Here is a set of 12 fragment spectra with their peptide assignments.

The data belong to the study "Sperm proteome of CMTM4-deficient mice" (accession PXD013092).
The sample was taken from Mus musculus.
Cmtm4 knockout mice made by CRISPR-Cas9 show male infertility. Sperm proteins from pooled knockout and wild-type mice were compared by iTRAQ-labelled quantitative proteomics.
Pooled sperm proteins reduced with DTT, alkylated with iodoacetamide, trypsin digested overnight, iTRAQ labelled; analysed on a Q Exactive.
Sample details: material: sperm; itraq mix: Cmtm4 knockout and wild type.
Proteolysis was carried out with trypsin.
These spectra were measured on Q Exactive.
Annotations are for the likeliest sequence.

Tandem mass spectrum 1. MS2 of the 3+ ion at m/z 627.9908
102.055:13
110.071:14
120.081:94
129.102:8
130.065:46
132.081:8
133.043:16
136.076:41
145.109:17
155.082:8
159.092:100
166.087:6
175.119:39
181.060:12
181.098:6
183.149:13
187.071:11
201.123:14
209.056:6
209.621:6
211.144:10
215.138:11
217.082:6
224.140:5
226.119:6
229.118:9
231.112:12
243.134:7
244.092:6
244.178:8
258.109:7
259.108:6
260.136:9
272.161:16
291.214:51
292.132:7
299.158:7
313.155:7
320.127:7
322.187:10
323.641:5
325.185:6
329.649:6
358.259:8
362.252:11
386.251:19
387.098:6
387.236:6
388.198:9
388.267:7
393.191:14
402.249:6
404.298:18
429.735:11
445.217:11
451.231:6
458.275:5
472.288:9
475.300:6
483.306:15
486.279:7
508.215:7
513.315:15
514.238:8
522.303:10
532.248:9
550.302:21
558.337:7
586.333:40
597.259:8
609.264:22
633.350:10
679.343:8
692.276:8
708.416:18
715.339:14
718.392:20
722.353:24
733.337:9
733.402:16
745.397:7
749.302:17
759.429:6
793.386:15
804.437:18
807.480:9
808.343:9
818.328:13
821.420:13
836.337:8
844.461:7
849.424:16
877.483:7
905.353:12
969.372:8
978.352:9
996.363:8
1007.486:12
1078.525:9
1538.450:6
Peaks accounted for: 102.055 is imm. E, 120.081 is imm. F, 145.109 is cleaved tag, 175.119 is y1, 258.109 is int AGE, 393.191 is y3, 458.275 is b3, 508.215 is y4, 558.337 is a4, 586.333 is b4, 609.264 is y5, 722.353 is y6, 733.402 is b5, 804.437 is b6, 821.420 is y7, 1007.486 is y9, 1078.525 is y10
Leading candidate: [+144.1021]-LAEQFAAGEVLTDMSR
Est. probability: 0.99
Other candidates: none found
PTMs: an iTRAQ 4-plex tag on the N-terminus
Error: +4.3 ppm
Matched intensity: 26%
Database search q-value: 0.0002

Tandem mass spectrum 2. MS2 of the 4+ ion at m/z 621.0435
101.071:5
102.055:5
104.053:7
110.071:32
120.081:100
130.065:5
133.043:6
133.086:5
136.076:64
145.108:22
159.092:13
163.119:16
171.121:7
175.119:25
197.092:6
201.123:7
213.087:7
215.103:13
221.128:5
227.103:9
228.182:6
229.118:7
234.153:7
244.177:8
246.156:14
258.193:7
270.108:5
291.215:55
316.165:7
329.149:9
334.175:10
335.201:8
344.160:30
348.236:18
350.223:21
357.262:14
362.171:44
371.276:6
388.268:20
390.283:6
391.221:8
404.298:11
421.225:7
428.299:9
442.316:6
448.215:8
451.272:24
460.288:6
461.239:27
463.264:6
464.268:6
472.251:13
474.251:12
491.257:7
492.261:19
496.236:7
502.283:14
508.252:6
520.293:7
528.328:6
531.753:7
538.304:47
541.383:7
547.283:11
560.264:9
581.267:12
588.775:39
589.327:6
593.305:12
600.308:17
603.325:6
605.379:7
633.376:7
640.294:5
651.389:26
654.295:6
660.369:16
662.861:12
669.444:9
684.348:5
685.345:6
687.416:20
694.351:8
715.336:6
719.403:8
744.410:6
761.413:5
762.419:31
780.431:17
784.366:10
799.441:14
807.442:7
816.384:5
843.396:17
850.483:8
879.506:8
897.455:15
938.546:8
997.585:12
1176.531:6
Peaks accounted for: 102.055 is imm. E, 104.053 is imm. M, 110.071 is imm. H, 120.081 is imm. F, 133.043 is imm. C(cam), 145.108 is cleaved tag, 175.119 is y1, 246.156 is y2, 472.251 is y4, 496.236 is b7^2, 531.753 is b8^2, 560.264 is b9^2, 588.775 is b10^2, 600.308 is y6, 654.295 is b11^2, 715.336 is y7, 843.396 is y9, 1176.531 is b10
Leading candidate: [+144.1021]-MGHLTC[+57.0215]FAGGMFALGADGAPEAR
Est. probability: 0.99
Other candidates: none found
PTMs: an iTRAQ 4-plex tag on the N-terminus and carbamidomethylation on C6
Error: -2.9 ppm
Matched intensity: 25%
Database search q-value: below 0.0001

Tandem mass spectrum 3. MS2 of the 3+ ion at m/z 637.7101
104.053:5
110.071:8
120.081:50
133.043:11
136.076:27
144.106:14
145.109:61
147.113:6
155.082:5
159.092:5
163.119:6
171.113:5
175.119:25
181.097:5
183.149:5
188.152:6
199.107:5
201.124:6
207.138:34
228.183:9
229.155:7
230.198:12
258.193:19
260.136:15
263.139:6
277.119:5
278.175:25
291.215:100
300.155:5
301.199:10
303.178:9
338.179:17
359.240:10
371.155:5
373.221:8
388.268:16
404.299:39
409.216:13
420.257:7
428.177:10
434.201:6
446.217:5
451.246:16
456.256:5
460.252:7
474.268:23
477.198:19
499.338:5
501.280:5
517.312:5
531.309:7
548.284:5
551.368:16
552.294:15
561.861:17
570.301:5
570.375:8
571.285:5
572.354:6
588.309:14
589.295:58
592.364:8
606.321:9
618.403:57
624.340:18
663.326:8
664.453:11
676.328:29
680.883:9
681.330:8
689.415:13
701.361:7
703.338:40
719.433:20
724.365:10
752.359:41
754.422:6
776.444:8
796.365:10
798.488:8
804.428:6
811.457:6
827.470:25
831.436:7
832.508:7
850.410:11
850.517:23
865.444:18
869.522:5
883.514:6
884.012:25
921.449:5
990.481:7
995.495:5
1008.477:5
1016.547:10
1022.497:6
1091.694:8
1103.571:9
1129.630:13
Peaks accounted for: 120.081 is imm. F, 145.109 is cleaved tag, 230.198 is a1, 258.193 is b1, 291.215 is y1, 300.155 is int GEL, 359.240 is b2, 404.299 is y2, 456.256 is b3-H2O, 474.268 is b3, 531.309 is b7^2, 551.368 is y3, 561.861 is y7^2, 572.354 is int LK[+144.1021]GE, 618.403 is y8^2, 624.340 is b9^2, 664.453 is y4, 676.328 is b5, 680.883 is b10^2, 719.433 is y10^2, 754.422 is b11^2, 827.470 is y12^2, 832.508 is y6-H2O, 850.517 is y6
Leading candidate: [+144.1021]-ITDSDLK[+144.1021]GELFIK[+144.1021]
Est. probability: 0.98
Other candidates: none found
PTMs: an iTRAQ 4-plex tag on the N-terminus, an iTRAQ 4-plex tag on K7 and an iTRAQ 4-plex tag on K13
Error: -0.3 ppm
Matched intensity: 41%
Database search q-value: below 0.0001

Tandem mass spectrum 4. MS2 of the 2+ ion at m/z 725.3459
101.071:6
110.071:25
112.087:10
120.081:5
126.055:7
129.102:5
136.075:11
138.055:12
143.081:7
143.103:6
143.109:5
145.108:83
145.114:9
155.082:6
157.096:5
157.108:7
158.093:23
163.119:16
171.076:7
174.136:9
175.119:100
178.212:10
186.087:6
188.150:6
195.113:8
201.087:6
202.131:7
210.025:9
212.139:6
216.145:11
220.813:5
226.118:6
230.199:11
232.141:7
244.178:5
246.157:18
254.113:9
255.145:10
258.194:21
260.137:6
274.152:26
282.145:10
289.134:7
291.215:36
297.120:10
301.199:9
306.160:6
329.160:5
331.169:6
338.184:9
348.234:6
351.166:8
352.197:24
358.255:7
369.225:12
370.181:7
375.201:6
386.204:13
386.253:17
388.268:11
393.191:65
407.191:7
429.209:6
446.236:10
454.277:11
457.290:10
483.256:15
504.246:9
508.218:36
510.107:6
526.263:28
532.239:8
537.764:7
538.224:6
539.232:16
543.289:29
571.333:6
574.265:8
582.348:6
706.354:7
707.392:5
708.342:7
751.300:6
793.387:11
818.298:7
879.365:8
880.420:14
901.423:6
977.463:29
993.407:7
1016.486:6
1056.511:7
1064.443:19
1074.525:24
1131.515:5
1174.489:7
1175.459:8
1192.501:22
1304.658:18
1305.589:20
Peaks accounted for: 101.071 is imm. Q, 112.087 is imm. R-NH3, 145.108 is cleaved tag, 157.108 is y1-H2O, 158.093 is y1-NH3, 175.119 is y1, 230.199 is a1, 258.194 is b1, 289.134 is y2-NH3, 306.160 is y2, 358.255 is a2, 369.225 is b2-NH3, 386.253 is b2, 393.191 is y3, 457.290 is b3, 508.218 is y4, 571.333 is b4, 751.300 is y6, 879.365 is y7, 993.407 is y8, 1064.443 is y9, 1174.489 is y10-H2O, 1192.501 is y10
Leading candidate: [+144.1021]-IQANQQDDSMR
Est. probability: 0.99
Other candidates: none found
PTMs: an iTRAQ 4-plex tag on the N-terminus
Error: -1.9 ppm
Matched intensity: 38%
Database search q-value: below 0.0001

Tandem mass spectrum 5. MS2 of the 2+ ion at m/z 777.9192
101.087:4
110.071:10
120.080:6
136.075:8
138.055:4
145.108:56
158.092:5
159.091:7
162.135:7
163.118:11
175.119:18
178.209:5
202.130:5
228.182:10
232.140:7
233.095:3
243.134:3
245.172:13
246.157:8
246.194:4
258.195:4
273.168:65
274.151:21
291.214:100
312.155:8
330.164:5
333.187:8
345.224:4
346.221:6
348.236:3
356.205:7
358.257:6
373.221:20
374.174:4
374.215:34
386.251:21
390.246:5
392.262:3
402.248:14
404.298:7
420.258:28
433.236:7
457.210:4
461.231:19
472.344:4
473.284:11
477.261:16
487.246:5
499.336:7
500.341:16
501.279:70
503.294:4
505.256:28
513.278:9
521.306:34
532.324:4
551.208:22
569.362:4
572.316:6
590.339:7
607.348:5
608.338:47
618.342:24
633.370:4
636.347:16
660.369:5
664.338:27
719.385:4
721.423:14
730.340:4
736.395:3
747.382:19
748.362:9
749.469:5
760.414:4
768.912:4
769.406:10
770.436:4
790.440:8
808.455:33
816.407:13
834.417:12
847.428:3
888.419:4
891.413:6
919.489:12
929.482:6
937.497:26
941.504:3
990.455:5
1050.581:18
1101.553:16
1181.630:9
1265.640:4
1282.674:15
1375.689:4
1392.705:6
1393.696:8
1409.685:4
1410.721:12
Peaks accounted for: 145.108 is cleaved tag, 233.095 is int TM, 243.134 is int LE, 245.172 is a1, 273.168 is b1, 291.214 is y1, 312.155 is int LES-H2O, 330.164 is int LES, 346.221 is a2, 356.205 is b2-H2O, 374.174 is int MLE, 374.215 is b2, 402.248 is y2-H2O, 420.258 is y2, 477.261 is a3, 487.246 is b3-H2O, 503.294 is y3-H2O, 505.256 is b3, 521.306 is y3, 608.338 is y4, 618.342 is b4, 719.385 is a5, 721.423 is y5, 747.382 is b5, 768.912 is parent-H2O^2, 769.406 is parent-NH3^2, 790.440 is y6-H2O, 808.455 is y6, 816.407 is b6-H2O, 834.417 is b6, 919.489 is y7-H2O, 929.482 is b7-H2O, 937.497 is y7, 1050.581 is y8, 1181.630 is y9, 1265.640 is y10-NH3, 1282.674 is y10
Leading candidate: [+144.1021]-QTMLESLSTEK[+144.1021]
Est. probability: 0.99
Other candidates: none found
PTMs: an iTRAQ 4-plex tag on the N-terminus and an iTRAQ 4-plex tag on K11
Error: +1.5 ppm
Matched intensity: 55%
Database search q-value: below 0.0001

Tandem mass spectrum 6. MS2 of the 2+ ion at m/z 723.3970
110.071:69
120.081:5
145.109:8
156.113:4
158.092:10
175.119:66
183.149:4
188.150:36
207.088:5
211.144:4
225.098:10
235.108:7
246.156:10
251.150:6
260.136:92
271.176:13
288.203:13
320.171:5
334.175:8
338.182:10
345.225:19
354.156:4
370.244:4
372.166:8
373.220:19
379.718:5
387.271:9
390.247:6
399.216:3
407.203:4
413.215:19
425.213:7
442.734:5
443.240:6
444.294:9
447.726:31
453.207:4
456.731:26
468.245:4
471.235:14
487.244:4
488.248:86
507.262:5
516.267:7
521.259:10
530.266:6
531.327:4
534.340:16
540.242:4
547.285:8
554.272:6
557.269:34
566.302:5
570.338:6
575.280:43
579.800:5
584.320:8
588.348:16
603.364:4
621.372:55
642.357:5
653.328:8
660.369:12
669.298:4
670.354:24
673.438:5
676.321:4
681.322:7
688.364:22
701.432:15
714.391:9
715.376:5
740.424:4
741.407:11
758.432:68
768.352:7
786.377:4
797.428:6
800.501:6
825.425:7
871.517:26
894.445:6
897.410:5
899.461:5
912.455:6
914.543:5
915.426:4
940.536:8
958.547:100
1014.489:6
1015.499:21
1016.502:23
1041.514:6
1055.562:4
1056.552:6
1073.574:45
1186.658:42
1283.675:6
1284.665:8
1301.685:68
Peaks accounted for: 110.071 is imm. H, 120.081 is imm. F, 145.109 is cleaved tag, 158.092 is y1-NH3, 175.119 is y1, 207.088 is int HS-H2O, 225.098 is int HS, 235.108 is int SF, 251.150 is int LH, 260.136 is b1, 271.176 is y2-NH3, 288.203 is y2, 320.171 is int SLH-H2O, 334.175 is int SFV, 338.182 is int SLH, 345.225 is a2, 354.156 is int HSF-H2O, 370.244 is y3-NH3, 372.166 is int HSF, 373.220 is b2, 379.718 is y6^2, 387.271 is y3, 413.215 is b6^2, 425.213 is int SLHS, 447.726 is b7-H2O^2, 453.207 is int DSLH, 456.731 is b7^2, 471.235 is int HSFV, 488.248 is b3, 521.259 is b8-H2O^2, 530.266 is b8^2, 534.340 is y4, 547.285 is a4, 557.269 is b4-H2O, 575.280 is b4, 579.800 is b9^2, 603.364 is y5-H2O, 621.372 is y5, 660.369 is a5, 670.354 is b5-H2O, 688.364 is b5, 714.391 is parent-H2O^2, 740.424 is y6-H2O, 741.407 is y6-NH3, 758.432 is y6, 797.428 is a6, 825.425 is b6, 871.517 is y7, 894.445 is b7-H2O, 912.455 is b7, 940.536 is y8-H2O, 958.547 is y8, 1041.514 is b8-H2O, 1055.562 is y9-H2O, 1056.552 is y9-NH3, 1073.574 is y9, 1186.658 is y10
Leading candidate: [+144.1021]-DLDSLHSFVLR
Est. probability: 0.99
Other candidates: none found
PTMs: an iTRAQ 4-plex tag on the N-terminus
Error: -0.1 ppm
Matched intensity: 76%
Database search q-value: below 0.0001

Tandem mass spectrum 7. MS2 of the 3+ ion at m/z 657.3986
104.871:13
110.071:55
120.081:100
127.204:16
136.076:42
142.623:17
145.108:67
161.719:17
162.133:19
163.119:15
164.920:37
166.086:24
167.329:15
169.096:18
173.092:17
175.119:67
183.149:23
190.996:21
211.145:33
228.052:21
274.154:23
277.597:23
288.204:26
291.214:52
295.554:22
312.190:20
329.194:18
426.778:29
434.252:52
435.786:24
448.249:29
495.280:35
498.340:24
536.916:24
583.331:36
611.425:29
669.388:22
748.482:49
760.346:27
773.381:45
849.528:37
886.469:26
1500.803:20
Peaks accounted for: 110.071 is imm. H, 120.081 is imm. F, 145.108 is cleaved tag, 175.119 is y1, 448.249 is b7^2, 495.280 is b3, 498.340 is y4, 611.425 is y5, 748.482 is y6, 849.528 is y7
Leading candidate: [+144.1021]-VNHVGPFLLTHLLLPR
Est. probability: 0.90
Other candidates: none found
PTMs: an iTRAQ 4-plex tag on the N-terminus
Error: -0.4 ppm
Matched intensity: 37%
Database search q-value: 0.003

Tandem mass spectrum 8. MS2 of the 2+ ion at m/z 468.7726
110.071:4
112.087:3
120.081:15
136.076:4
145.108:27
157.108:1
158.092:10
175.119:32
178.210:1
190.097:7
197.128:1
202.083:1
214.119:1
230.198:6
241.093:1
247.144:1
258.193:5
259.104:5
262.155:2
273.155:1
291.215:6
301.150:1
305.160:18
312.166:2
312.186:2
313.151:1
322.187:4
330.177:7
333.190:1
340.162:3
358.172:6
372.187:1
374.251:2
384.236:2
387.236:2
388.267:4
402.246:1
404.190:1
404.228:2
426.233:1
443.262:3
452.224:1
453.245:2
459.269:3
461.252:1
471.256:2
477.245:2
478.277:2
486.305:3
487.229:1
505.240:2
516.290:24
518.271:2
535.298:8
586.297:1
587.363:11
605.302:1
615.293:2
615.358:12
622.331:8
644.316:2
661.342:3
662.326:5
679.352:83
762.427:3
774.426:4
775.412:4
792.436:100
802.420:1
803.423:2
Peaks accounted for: 112.087 is imm. R-NH3, 120.081 is imm. F, 145.108 is cleaved tag, 157.108 is y1-H2O, 158.092 is y1-NH3, 175.119 is y1, 202.083 is int GSG, 214.119 is int GGV, 230.198 is a1, 247.144 is int VF, 258.193 is b1, 259.104 is int GSGG, 301.150 is int SGGV, 305.160 is y2-NH3, 322.187 is y2, 374.251 is a3, 384.236 is b3-H2O, 402.246 is b3, 404.228 is y3-NH3, 459.269 is b4, 461.252 is y4-NH3, 478.277 is y4, 516.290 is b5, 518.271 is y5-NH3, 535.298 is y5, 587.363 is a6, 605.302 is y6-NH3, 615.358 is b6, 622.331 is y6, 661.342 is y7-H2O, 662.326 is y7-NH3, 679.352 is y7, 762.427 is b7
Leading candidate: [+144.1021]-IGSGGVFR
Est. probability: 0.99
Other candidates: none found
PTMs: an iTRAQ 4-plex tag on the N-terminus
Error: -0.4 ppm
Matched intensity: 61%
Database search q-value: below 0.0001

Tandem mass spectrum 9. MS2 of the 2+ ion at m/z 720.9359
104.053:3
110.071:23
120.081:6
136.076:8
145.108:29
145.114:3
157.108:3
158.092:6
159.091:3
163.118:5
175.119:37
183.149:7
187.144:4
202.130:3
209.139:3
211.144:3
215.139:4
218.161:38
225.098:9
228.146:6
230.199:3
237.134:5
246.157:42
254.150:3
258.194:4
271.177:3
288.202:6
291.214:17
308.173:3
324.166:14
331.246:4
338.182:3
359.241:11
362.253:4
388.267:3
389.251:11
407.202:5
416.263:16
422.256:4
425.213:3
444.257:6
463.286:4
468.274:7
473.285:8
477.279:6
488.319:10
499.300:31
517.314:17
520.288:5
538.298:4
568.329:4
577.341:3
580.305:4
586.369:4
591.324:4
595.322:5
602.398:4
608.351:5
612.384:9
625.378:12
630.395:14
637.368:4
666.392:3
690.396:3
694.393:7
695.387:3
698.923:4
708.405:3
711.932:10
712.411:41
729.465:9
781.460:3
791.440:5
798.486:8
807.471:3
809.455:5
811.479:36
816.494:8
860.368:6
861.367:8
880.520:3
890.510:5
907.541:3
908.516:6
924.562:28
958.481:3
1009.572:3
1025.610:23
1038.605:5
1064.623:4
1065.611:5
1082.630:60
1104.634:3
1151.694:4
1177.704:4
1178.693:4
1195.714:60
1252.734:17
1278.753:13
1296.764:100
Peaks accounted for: 110.071 is imm. H, 145.108 is cleaved tag, 157.108 is y1-H2O, 158.092 is y1-NH3, 175.119 is y1, 187.144 is int TL-CO, 209.139 is int HV-CO, 215.139 is int TL, 218.161 is a1, 225.098 is int SH, 237.134 is int HV, 246.157 is b1, 271.177 is y2-NH3, 288.202 is y2, 324.166 is int VSH, 331.246 is a2, 338.182 is int HVT, 359.241 is b2, 388.267 is a3, 389.251 is y3, 416.263 is b3, 425.213 is int SHVT, 468.274 is b8-H2O^2, 477.279 is b8^2, 488.319 is y4, 499.300 is b4-H2O, 517.314 is b4, 568.329 is b10-H2O^2, 577.341 is b10^2, 602.398 is a5, 608.351 is y5-NH3, 612.384 is b5-H2O, 625.378 is y5, 630.395 is b5, 694.393 is y6-H2O, 695.387 is y6-NH3, 711.932 is parent-H2O^2, 712.411 is y6, 729.465 is b6, 798.486 is b7-H2O, 811.479 is y7, 816.494 is b7, 907.541 is y8-NH3, 924.562 is y8, 1025.610 is y9, 1064.623 is y10-H2O, 1065.611 is y10-NH3, 1082.630 is y10, 1177.704 is y11-H2O, 1178.693 is y11-NH3, 1195.714 is y11
Leading candidate: [+144.1021]-TLGTLVSHVTLR
Est. probability: 0.99
Other candidates: none found
PTMs: an iTRAQ 4-plex tag on the N-terminus
Error: -0.7 ppm
Matched intensity: 67%
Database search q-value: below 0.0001

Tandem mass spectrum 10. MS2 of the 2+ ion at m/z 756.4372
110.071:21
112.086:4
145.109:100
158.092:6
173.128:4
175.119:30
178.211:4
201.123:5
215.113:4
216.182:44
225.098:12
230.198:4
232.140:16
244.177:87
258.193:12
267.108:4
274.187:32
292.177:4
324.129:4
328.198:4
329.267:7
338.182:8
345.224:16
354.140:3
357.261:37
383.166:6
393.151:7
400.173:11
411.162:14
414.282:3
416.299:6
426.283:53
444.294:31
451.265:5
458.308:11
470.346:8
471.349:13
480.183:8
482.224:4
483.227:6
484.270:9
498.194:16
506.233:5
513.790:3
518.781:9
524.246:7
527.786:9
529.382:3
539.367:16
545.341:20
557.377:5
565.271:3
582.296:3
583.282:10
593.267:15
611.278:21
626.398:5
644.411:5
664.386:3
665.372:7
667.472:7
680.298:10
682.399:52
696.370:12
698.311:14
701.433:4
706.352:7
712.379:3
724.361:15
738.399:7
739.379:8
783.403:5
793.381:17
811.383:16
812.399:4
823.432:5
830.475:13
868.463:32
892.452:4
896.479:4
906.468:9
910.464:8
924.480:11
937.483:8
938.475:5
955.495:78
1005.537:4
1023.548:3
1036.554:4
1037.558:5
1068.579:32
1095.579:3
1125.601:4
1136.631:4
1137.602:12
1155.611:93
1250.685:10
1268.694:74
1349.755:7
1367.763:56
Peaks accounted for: 110.071 is imm. H, 112.086 is imm. R-NH3, 145.109 is cleaved tag, 158.092 is y1-NH3, 173.128 is int IS-CO, 175.119 is y1, 201.123 is int IS, 215.113 is y2-NH3, 216.182 is a1, 225.098 is int HS, 232.140 is y2, 244.177 is b1, 267.108 is int EH, 324.129 is int GEH, 328.198 is y3-NH3, 329.267 is a2, 338.182 is int HSI, 345.224 is y3, 354.140 is int EHS, 357.261 is b2, 411.162 is int SGEH, 416.299 is a3, 426.283 is b3-H2O, 444.294 is b3, 451.265 is int HSII, 458.308 is y4, 484.270 is b8^2, 518.781 is b9-H2O^2, 527.786 is b9^2, 529.382 is a4, 539.367 is b4-H2O, 545.341 is y5, 557.377 is b4, 626.398 is b5-H2O, 644.411 is b5, 664.386 is y6-H2O, 665.372 is y6-NH3, 682.399 is y6, 701.433 is b6, 830.475 is b7, 868.463 is y8, 937.483 is y9-H2O, 938.475 is y9-NH3, 955.495 is y9, 1036.554 is b9-H2O, 1068.579 is y10, 1137.602 is y11-H2O, 1155.611 is y11, 1250.685 is y12-H2O, 1268.694 is y12
Leading candidate: [+144.1021]-VISLSGEHSIIGR
Est. probability: 0.99
Other candidates: none found
PTMs: an iTRAQ 4-plex tag on the N-terminus
Error: +0.6 ppm
Matched intensity: 69%
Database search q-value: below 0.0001

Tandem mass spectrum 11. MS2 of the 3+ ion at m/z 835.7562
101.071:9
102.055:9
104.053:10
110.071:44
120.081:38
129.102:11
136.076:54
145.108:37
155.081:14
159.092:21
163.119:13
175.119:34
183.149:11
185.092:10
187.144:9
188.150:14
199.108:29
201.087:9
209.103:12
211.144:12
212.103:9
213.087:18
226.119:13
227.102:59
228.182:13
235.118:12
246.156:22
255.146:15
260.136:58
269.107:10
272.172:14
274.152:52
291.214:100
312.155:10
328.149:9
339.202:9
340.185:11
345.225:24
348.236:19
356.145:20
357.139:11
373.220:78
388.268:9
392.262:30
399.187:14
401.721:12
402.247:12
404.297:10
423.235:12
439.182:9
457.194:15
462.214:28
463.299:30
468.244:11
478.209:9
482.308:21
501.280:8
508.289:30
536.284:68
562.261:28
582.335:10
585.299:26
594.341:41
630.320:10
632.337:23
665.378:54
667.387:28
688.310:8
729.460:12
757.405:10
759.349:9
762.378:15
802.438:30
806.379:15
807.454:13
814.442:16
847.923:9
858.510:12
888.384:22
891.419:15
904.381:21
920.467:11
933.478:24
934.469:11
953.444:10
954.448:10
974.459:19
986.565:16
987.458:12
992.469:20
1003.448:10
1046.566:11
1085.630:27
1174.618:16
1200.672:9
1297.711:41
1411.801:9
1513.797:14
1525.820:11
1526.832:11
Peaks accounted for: 102.055 is imm. E, 104.053 is imm. M, 110.071 is imm. H, 136.076 is imm. Y, 145.108 is cleaved tag, 199.108 is int TP, 209.103 is int HA, 227.102 is int PE, 246.156 is a1, 269.107 is int MH, 274.152 is b1, 291.214 is y1, 328.149 is int ETP, 340.185 is int PEL, 345.225 is a2, 356.145 is int PEE, 373.220 is b2, 392.262 is y2, 401.721 is y6^2, 457.194 is int PEET, 463.299 is y3, 468.244 is int PELGA, 508.289 is a3, 536.284 is b3, 594.341 is y4, 665.378 is y5, 757.405 is y13^2, 762.378 is b5, 802.438 is y6, 891.419 is b6, 933.478 is y7, 974.459 is b7-H2O, 992.469 is b7, 1046.566 is y8, 1174.618 is y10, 1513.797 is y13
Leading candidate: [+144.1021]-EVYPEETPELGAIMHAMATK[+144.1021]
Est. probability: 0.99
Other candidates: none found
PTMs: an iTRAQ 4-plex tag on the N-terminus and an iTRAQ 4-plex tag on K20
Error: -2.7 ppm
Matched intensity: 51%
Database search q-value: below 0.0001

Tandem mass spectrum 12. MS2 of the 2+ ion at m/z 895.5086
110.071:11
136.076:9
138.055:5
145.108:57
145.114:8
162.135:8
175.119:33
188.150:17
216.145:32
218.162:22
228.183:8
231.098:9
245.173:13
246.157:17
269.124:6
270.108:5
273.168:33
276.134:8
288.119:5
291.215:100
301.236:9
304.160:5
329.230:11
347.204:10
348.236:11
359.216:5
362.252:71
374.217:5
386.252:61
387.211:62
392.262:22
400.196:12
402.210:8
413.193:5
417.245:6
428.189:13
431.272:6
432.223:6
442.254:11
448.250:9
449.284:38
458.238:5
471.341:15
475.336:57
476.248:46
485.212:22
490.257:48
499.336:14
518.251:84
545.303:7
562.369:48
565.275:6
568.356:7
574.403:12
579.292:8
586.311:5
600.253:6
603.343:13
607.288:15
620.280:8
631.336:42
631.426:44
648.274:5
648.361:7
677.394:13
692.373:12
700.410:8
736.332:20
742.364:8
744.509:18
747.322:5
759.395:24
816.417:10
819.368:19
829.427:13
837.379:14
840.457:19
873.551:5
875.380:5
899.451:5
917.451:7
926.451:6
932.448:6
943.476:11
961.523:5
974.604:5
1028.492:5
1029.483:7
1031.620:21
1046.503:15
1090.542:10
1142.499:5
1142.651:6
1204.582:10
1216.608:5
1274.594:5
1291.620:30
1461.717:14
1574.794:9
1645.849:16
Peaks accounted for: 145.108 is cleaved tag, 231.098 is int TE, 245.173 is a1, 270.108 is int GTE-H2O, 273.168 is b1, 288.119 is int GTE, 291.215 is y1, 359.216 is a2, 362.252 is y2, 387.211 is b2, 475.336 is y3, 490.257 is a3, 518.251 is b3, 574.403 is y4, 603.343 is a4, 631.336 is b4, 631.426 is y5, 742.364 is b5-NH3, 744.509 is y6, 759.395 is b5, 816.417 is b6, 873.551 is y7, 899.451 is b7-H2O, 974.604 is y8, 1028.492 is b8-H2O, 1029.483 is b8-NH3, 1031.620 is y9, 1046.503 is b8, 1142.651 is y10-NH3, 1216.608 is b10
Leading candidate: [+144.1021]-QNMLQGTEIGVLAK[+144.1021]
Est. probability: 0.99
Other candidates: none found
PTMs: an iTRAQ 4-plex tag on the N-terminus and an iTRAQ 4-plex tag on K14
Error: +0.8 ppm
Matched intensity: 46%
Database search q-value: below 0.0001